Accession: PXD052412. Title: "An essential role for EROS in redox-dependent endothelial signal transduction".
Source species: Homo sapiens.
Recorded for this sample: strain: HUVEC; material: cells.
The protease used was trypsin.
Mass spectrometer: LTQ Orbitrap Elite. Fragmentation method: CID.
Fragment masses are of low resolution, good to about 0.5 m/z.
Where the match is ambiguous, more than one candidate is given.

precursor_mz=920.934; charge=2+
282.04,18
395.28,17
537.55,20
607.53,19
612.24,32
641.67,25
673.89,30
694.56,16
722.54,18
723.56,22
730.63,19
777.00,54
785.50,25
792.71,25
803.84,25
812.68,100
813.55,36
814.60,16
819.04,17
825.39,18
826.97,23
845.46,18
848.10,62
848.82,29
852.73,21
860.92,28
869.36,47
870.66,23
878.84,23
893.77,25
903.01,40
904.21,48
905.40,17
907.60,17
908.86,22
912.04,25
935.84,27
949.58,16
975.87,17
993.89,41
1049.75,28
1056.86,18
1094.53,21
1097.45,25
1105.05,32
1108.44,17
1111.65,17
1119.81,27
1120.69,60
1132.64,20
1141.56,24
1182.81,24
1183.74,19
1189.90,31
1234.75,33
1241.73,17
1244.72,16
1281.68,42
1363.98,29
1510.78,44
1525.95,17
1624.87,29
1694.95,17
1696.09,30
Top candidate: ASYGVEDPEYAVTQLAQ
Chance of being right: 99%
Calculated mass: 1839.8527 Da | Explained intensity: 15% | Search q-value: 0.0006 | Source protein: Stomatin-like protein 2, mitochondrial (STOML2, Q9UJZ1) | Specificity: one end was not made by the enzyme | Stretches of unproven order: A1-E6, P8-Y10, A11-V12, T13-Q14, L15-A16
Interpreted peaks:
607.53,b6
722.54,b7
730.63,y7
912.04,parent-H2O++
1111.65,b10
1119.81,y10
1234.75,y11
1281.68,b12
1510.78,b14
1694.95,b16